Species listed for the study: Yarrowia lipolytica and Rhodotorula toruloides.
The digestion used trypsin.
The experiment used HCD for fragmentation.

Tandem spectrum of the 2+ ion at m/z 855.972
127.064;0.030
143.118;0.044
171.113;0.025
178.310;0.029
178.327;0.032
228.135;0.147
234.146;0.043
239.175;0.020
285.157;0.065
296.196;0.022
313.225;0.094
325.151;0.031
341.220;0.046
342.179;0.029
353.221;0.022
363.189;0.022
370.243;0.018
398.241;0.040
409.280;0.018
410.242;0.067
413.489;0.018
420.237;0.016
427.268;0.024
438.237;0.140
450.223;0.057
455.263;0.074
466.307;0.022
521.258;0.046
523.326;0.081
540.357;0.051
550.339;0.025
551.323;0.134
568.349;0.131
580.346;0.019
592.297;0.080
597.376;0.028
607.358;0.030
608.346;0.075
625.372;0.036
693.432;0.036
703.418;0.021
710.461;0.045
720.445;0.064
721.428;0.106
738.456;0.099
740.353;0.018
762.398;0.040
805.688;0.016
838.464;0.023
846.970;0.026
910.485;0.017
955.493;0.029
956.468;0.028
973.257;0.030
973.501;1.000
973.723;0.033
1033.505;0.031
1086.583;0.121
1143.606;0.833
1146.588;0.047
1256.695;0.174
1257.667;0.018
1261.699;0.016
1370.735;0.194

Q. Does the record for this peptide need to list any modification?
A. No, nothing to report.

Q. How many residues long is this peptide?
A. The peptide has 18 residues.

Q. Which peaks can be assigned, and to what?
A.
234.146,y2+ +SK
363.189,y3+ +E
450.223,y4+ +S
521.258,y5+ +A
592.297,y6+ +A
762.398,y8+ +GL
973.501,y10+ +PN
1086.583,y11+ +L
1143.606,y12+ +G
1256.695,y13+ +I
1370.735,y14+ +N
171.113,b2+ +GL
228.135,b3+ +G
341.220,b4+ +L
455.263,b5+ +N
568.349,b6+ +I
625.372,b7+ +G
738.456,b8+ +L
955.493,y10-H2O+
956.468,y10-NH3+
438.237,b5-NH3+
550.339,b6-H2O+
551.323,b6-NH3+
607.358,b7-H2O+
608.346,b7-NH3+
720.445,b8-H2O+
721.428,b8-NH3+
143.118,a2+
313.225,a4+
427.268,a5+
540.357,a6+
597.376,a7+
710.461,a8+
846.970,p-H2O++
285.157,internal GLN
398.241,internal LGLN

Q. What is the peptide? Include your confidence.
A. GLGLNIGLPNGLAASESK (prob. 99%)

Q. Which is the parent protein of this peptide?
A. BY PROTMAP: gi|342319870|gb|EGU11815.1| Proteophosphoglycan ppg4 [Rhodotorula glutinis ATCC 204091] (FGENESH: predicted gene_3.269, A0A0K3CBE7, Rhodotorula toruloides), residues 377 to 394; it is shared, with other genes numbering 2.